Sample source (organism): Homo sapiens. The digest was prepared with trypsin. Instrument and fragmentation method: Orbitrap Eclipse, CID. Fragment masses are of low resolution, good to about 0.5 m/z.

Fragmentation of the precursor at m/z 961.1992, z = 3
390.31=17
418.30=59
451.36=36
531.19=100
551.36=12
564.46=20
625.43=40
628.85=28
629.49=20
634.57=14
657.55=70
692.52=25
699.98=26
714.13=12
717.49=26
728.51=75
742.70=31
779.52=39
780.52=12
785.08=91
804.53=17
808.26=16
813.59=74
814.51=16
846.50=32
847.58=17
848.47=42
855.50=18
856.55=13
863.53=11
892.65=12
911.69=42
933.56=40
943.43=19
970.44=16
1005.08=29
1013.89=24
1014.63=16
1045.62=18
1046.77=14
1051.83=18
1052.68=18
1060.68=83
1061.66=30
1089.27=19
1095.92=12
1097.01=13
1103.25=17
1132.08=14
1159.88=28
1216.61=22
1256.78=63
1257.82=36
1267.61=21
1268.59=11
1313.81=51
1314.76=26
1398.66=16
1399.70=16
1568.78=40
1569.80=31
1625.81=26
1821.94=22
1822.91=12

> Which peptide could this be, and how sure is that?
(+304.21)-FVSGC(+57.02)DPSIMGIGPVPAISGALK(+304.21) [99%]

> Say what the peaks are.
390.31 [y5++], 451.36 [y1], 551.36 [b2], 564.46 [y2], 628.85 [y10++], 634.57 [b9++], 657.55 [y11++], 692.52 [y4], 699.98 [b10++], 714.13 [y12++], 728.51 [b11++], 742.70 [y13++], 779.52 [y5], 780.52 [y5 isotope], 785.08 [b12++], 804.53 [b13-H2O++], 808.26 [y14++], 813.59 [b13++], 855.50 [b5 or y15-H2O++], 892.65 [y6], 911.69 [b15++], 970.44 [b6], 1005.08 [y18-H2O++], 1060.68 [y8], 1061.66 [y8 isotope], 1095.92 [b19++], 1159.88 [y9 or b21++], 1216.61 [b22++], 1256.78 [y10], 1257.82 [y10 isotope], 1267.61 [b9], 1268.59 [b9 isotope], 1313.81 [y11], 1314.76 [y11 isotope], 1398.66 [b10], 1399.70 [b10 isotope], 1568.78 [b12], 1569.80 [b12 isotope], 1625.81 [b13], 1821.94 [b15], 1822.91 [b15 isotope]

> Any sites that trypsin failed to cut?
Zero.

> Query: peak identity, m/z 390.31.
For m/z 390.31, the assignment is y5++: the last 5 residues (SGALK), charge 2+.